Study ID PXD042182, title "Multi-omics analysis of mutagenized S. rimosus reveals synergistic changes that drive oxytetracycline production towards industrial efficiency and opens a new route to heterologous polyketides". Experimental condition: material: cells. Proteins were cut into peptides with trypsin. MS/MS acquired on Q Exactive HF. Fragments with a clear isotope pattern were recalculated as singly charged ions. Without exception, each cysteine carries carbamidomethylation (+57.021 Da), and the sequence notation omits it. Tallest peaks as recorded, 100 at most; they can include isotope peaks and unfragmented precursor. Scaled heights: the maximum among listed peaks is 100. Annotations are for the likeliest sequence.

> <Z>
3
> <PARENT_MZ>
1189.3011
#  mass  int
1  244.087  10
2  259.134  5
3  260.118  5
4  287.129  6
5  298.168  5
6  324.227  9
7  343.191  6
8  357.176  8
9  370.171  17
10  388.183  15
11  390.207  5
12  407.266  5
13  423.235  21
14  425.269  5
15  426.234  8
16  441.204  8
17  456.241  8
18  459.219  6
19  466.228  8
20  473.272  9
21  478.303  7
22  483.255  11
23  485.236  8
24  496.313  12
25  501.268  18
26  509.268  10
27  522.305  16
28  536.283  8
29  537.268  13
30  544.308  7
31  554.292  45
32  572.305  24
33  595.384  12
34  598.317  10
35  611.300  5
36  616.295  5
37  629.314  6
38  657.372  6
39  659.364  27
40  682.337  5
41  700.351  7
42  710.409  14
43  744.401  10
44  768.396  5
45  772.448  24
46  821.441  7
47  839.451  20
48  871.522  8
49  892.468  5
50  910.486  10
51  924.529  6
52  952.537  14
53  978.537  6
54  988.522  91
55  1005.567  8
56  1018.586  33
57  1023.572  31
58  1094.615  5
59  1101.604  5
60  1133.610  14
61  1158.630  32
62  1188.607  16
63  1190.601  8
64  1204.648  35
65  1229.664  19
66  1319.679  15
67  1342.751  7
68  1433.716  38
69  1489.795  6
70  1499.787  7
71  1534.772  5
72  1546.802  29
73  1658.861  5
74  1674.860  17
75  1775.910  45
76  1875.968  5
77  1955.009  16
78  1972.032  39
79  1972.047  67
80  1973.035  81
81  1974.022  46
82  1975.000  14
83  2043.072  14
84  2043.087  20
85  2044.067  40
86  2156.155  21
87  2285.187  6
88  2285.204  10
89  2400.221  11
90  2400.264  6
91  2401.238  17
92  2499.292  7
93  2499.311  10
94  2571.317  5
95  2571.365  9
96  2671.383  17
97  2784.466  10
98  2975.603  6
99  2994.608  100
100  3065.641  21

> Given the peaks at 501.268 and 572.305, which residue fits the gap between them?
The distance between the peaks is 71.037, which fits the residue mass of alanine (A), 71.037.

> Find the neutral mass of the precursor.
3564.881 Da, obtained as 3 × (m/z − 1.00728).

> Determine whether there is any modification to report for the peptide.
No.

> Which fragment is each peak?
324.227 int. PLL, 370.171 b4-H2O, 388.183 b4, 423.235 y3, 426.234 int. PVTQ, 473.272 a5, 483.255 b5-H2O, 496.313 int. PLLTA, 501.268 b5, 522.305 y4, 544.308 a6, 554.292 b6-H2O, 572.305 b6, 595.384 int. PLLTAV, 659.364 y5, 772.448 y6, 871.522 y7, 1018.586 y8, 1133.610 y9, 1204.648 y10, 1319.679 y11, 1433.716 y12, 1546.802 y13, 1674.860 y14, 1775.910 y15, 1955.009 y17-NH3, 1972.032 y17, 1973.035 y17 13C, 1974.022 y17 13C2, 2043.072 y18, 2156.155 y19, 2285.187 y20, 2400.221 y21, 2401.238 y21 13C, 2499.292 y22, 2671.383 y24, 2784.466 y25, 2994.608 y27, 3065.641 y28

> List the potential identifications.
TGTQLAPLLTAVDELAPVTQLNDADFVLHVFTR
Match probability: 99%

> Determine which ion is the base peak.
The annotation at m/z 2994.608 is y27, which stands for the last 27 residues (PLLTAVDELAPVTQLNDADFVLHVFTR), charge 1+.

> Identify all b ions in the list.
b4, b5 and b6.

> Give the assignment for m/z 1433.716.
The annotation at m/z 1433.716 is y12, which stands for the last 12 residues (NDADFVLHVFTR), charge 1+.

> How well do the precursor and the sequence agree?
Compared with the calculated m/z (1189.3015), the error amounts to -0.4 ppm.